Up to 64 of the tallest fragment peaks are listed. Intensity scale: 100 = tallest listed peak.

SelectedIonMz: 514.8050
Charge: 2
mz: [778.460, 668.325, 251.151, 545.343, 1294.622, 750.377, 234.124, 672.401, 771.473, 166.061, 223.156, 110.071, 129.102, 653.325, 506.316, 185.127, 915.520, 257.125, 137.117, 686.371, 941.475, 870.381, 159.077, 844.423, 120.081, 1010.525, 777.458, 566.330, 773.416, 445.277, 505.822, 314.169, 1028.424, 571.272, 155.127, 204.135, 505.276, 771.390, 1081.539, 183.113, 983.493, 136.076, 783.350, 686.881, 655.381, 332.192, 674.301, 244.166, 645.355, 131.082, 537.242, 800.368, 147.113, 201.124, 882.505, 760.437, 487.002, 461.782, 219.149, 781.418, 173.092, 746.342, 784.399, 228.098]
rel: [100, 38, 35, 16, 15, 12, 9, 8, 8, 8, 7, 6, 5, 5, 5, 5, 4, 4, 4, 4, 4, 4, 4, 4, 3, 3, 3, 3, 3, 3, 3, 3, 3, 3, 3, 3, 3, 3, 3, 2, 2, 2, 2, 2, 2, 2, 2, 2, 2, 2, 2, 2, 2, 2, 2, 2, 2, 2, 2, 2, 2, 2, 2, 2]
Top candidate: no confident match

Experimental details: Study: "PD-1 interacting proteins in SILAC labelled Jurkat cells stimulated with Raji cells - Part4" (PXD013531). Sample: Homo sapiens. Conditions of this sample: strain: Jurkat T cells with heavy-labelled Raji B cells; material: PD-1-OST affinity-purified complexes from cell lysate; extract: Strep-Tactin affinity purification. Digestion: trypsin. Tandem mass spectra were obtained on Orbitrap Fusion Lumos. Fragments with a clear isotope pattern were recalculated as singly charged ions.